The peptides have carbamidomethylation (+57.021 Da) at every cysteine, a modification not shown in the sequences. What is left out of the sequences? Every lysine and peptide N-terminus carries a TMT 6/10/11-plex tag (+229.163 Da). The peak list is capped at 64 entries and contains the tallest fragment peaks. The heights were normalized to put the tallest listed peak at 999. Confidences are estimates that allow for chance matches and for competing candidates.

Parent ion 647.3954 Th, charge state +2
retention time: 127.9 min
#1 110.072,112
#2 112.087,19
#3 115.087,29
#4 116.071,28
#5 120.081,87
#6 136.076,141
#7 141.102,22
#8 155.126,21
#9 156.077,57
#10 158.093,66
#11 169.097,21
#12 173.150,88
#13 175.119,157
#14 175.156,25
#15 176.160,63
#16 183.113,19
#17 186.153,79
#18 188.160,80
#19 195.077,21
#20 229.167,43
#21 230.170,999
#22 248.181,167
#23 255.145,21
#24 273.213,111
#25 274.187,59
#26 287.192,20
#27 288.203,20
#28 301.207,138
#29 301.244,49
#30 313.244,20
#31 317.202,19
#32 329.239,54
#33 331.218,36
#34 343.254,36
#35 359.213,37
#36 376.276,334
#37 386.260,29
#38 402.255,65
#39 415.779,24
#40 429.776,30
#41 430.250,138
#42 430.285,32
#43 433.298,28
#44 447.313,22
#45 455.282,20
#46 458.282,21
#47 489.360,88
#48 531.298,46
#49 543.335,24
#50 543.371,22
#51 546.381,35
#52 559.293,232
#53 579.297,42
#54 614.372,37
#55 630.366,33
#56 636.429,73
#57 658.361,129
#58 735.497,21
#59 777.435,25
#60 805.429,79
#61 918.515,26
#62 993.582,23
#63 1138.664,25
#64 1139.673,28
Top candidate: AEEVFLK (confidence 0.99)
PTMs: only the fixed ones | Chemical formula: C55[13C]8H102N10[15N]2O16 | Calculated mass: 1292.7746 Da | Error: +1.3 ppm | Intensity explained: 56% | Source protein: Uncharacterized protein (EMIHUDRAFT_449309, R1F5N0) | Location: 82-88
Fragment annotation: [(230.170, "cleaved tag"), (376.276, "y1"), (559.293, "b3"), (301.207, "b1"), (430.250, "b2"), (658.361, "b4"), (273.213, "a1"), (489.360, "y2"), (120.081, "imm(F)"), (805.429, "b5"), (636.429, "y3"), (402.255, "a2"), (531.298, "a3"), (630.366, "a4"), (918.515, "b6"), (777.435, "a5"), (993.582, "y6"), (735.497, "y4")]

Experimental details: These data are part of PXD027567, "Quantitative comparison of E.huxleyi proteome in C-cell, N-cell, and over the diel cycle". The sample was prepared from Emiliania huxleyi. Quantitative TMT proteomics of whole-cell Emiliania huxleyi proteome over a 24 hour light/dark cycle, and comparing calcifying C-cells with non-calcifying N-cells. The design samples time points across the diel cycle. Protease: trypsin. Instrument: Q Exactive HF; fragmentation: HCD.